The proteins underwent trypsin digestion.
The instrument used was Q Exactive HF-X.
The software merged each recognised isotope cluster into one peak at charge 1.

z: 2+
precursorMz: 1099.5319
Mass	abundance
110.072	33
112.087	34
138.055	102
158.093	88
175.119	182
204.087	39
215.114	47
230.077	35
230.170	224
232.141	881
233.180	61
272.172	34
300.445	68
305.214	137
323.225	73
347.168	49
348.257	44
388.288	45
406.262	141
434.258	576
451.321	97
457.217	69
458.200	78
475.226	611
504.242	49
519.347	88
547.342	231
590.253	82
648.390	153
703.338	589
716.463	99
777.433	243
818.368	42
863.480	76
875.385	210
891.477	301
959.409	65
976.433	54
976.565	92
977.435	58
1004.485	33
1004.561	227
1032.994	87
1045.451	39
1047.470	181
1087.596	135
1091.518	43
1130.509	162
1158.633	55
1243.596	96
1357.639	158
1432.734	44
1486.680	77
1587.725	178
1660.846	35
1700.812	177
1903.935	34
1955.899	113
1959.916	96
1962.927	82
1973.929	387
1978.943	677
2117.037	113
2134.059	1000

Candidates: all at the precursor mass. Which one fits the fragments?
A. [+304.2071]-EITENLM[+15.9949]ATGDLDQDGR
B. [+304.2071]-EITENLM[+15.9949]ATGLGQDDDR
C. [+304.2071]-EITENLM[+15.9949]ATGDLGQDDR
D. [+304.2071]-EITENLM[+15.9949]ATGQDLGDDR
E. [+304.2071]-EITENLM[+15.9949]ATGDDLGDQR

Candidate A. Count of matched b and y ions: 16 for A, 11 for B, 13 for C, 11 for D and 13 for E.

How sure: high
Explained peaks: 112.087 is Imm-R-NH3; 158.093 is y1-NH3+; 175.119 is y1+; 215.114 is y2-NH3+; 232.141 is y2+; 305.214 is tag ion; 347.168 is y3+; 406.262 is a1+; 434.258 is b1+; 457.217 is y4-H2O+; 458.200 is y4-NH3+; 475.226 is y4+; 519.347 is a2+; 547.342 is b2+; 590.253 is y5+; 648.390 is b3+; 703.338 is y6+; 777.433 is b4+; 818.368 is y7+; 863.480 is a5+; 875.385 is y8+; 891.477 is b5+; 959.409 is y9-NH3+; 976.433 is y9+; 976.565 is a6+; 977.435 is y9+ iso1; 1004.561 is b6+; 1047.470 is y10+; 1087.596 is b7-CH4SO+; 1130.509 is y11-CH4SO+; 1158.633 is b8-CH4SO+; 1243.596 is y12-CH4SO+; 1357.639 is y13-CH4SO+; 1486.680 is y14-CH4SO+; 1587.725 is y15-CH4SO+; 1700.812 is y16-CH4SO+